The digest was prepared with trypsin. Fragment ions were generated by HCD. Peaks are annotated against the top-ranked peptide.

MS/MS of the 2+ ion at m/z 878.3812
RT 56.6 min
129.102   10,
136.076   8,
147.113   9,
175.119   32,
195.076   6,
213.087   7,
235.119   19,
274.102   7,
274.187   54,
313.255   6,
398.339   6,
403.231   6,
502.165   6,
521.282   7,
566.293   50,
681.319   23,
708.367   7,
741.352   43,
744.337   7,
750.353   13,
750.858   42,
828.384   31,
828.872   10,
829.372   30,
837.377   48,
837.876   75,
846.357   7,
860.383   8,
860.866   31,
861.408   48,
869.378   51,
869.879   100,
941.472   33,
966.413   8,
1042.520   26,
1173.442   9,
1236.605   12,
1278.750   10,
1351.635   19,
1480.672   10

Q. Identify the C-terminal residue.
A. Arginine (R).

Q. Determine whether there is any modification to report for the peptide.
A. The answer is yes: oxidation on M2.

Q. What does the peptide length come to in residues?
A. Residues: 14.

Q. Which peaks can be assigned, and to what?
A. 175.12 (y1); 274.19 (y2); 403.23 (y3); 566.29 (y4); 681.32 (y5); 828.38 (y6); 941.47 (y7); 1042.52 (y8); 1236.61 (y10); 1351.64 (y11); 1480.67 (y12); 502.17 (b4-H2O); 1173.44 (b10-NH3); 869.38 (prec-H2O^2+); 869.88 (prec-NH3^2+); 136.08 (imm. Y)

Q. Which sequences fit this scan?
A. QM[Oxidation]EDGHTLFDYEVR (0.99)